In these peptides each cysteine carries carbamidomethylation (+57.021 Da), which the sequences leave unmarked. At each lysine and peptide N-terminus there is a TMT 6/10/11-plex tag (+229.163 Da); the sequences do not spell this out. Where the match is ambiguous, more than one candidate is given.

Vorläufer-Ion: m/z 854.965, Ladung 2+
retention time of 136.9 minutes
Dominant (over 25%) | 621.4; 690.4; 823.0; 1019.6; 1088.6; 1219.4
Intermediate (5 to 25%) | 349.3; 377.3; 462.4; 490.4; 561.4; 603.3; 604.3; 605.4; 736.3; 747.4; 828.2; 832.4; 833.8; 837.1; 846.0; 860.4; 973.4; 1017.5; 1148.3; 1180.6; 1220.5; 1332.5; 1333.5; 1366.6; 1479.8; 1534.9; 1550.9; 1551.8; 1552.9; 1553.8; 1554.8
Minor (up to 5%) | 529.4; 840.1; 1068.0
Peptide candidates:
  FIAEGIIDQGGGFR [almost certain]
Modifications: only the fixed ones
Chemical formula: C75[13C]4H122N19[15N]O22
Theoretical neutral mass: 1707.9147 Da
Cleavages seen: 9 of 13
Protein: E3 ubiquitin-protein ligase HECTD3 (HECTD3, Q5T447)
Protein positions: 532-545
Species: Homo sapiens
Interpreted peaks: 621.4 (y6); 1088.6 (b8); 1019.6 (y10); 1219.4 (y12); 690.4 (b4); 1332.5 (y13); 377.3 (b1); 604.3 (y6-NH3); 490.4 (b2); 747.4 (b5); 860.4 (b6); 973.4 (b7); 561.4 (b3); 846.0 (precursor-H2O²⁺); 1148.3 (y11); 832.4 (a6 or y8-NH3); 736.3 (y7); 603.3 (y6-H2O); 1220.5 (y12 isotope); 462.4 (a2); 349.3 (a1); 1333.5 (y13 isotope); 1534.9 (b13)

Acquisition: Source species: Homo sapiens. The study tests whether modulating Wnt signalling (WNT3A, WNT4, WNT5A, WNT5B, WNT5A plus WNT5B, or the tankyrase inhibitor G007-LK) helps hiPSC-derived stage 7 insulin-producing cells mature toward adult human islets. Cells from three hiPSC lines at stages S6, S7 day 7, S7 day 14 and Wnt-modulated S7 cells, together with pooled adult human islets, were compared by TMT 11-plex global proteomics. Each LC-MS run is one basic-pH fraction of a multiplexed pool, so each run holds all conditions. Experimental condition: run type: fraction series; material: hiPSC-derived pancreatic endocrine cells and adult pancreatic islets (mixed in TMT pool); extract: basic pH reversed-phase peptide fraction. The proteins underwent trypsin digestion. Fragmentation: CID; instrument: Orbitrap Fusion. MS2 resolution: low (0.5 m/z tolerance).